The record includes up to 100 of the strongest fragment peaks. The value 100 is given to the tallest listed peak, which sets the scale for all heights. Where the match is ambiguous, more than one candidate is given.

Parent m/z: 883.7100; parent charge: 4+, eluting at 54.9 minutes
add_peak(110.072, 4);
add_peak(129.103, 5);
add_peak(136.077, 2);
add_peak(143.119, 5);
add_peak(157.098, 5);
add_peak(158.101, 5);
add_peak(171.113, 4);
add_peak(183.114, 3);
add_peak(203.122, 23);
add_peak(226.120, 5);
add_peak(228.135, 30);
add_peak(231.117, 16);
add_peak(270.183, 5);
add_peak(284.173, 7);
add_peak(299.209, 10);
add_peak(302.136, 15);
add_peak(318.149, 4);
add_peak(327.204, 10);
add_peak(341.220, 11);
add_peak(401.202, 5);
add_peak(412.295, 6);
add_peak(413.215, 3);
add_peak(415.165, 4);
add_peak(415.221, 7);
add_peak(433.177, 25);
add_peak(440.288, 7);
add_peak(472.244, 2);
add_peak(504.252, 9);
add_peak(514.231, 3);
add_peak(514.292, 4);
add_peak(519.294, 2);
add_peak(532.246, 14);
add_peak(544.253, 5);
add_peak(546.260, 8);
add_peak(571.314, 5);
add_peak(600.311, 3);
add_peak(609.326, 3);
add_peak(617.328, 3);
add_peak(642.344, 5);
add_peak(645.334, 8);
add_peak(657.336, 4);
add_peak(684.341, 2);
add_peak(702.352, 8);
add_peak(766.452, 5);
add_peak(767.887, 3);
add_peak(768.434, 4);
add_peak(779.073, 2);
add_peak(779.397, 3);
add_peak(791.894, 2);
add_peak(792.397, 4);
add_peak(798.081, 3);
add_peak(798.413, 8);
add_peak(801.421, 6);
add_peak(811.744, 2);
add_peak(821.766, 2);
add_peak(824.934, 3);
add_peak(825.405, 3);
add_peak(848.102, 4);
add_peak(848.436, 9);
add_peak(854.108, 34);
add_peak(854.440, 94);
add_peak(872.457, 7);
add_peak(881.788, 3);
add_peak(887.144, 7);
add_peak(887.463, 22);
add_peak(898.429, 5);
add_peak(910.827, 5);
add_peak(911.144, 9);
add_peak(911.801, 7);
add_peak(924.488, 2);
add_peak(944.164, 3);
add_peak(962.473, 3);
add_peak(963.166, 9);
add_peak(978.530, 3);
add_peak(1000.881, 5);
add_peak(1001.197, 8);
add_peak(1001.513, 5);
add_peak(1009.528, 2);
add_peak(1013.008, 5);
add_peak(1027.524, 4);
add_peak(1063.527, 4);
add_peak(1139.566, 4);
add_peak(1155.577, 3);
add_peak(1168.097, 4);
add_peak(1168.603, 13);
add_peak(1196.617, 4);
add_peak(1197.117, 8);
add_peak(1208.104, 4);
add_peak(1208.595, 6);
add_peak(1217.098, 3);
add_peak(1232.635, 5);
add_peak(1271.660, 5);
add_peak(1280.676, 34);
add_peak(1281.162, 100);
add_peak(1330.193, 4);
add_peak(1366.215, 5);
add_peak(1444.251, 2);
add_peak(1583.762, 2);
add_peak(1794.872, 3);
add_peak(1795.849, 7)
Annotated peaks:
* 284.17 = y(2)
* 413.22 = y(3)
* 544.25 = y(4)
* 657.34 = y(5)
* 1027.52 = y(8)
* 1155.58 = y(9)
* 1583.76 = y(13)
* 792.40 = y(13)^2
* 1795.85 = y(15)
* 898.43 = y(15)^2
* 962.47 = y(16)^2
* 1013.01 = y(17)^2
* 1063.53 = y(18)^2
* 1168.60 = y(20)^2
* 779.40 = y(20)^3
* 1197.12 = y(21)^2
* 798.41 = y(21)^3
* 1232.64 = y(22)^2
* 1281.16 = y(23)^2
* 854.44 = y(23)^3
* 887.46 = y(24)^3
* 1366.22 = y(25)^2
* 911.14 = y(25)^3
* 944.16 = y(26)^3
* 1444.25 = y(27)^2
* 963.17 = y(27)^3
* 231.12 = b(2)
* 318.15 = b(3)
* 433.18 = b(4)
* 532.25 = b(5)
* 645.33 = b(6)
* 702.35 = b(7)
* 801.42 = b(8)
* 872.46 = b(9)
* 1196.62 = b(13)
* 129.10 = y(1)-18
* 1009.53 = y(8)-18
* 415.17 = b(4)-18
* 514.23 = b(5)-18
* 684.34 = b(7)-18
* 203.12 = a(2)
* 504.25 = a(5)
* 143.12 = LG-28 internal
* 157.10 = GV internal
* 171.11 = LG internal
* 226.12 = PAG internal
* 228.14 = GVA internal
* 270.18 = VLG internal
* 302.14 = VSD internal
* 327.20 = TKP internal
* 341.22 = LGVA internal
* 401.20 = VSDV internal
* 415.22 = SDVL internal
* 110.07 = Imm-H
* 136.08 = Imm-Y
Best hit: MVSDVLGVAVPAGPLTTKPDYAGHQLQ[Deamidated]QIMEHK
Probability correct: 50%
Close rivals: MVSDVLGVAVPAGPLTTKPDYAGHQLQQ[Deamidated]IMEHK 45%; MVSDVLGVAVPAGPLTTKPDYAGHQ[Deamidated]LQQIMEHK 5%
Same sequence; the site is what is uncertain.
Protein: Snurportin-1 (SNUPN, O95149)
Protein positions: 281-313
Measured neutral mass: 3530.811 Da

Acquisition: The sample was obtained from Homo sapiens. The peptide ions were fragmented by HCD.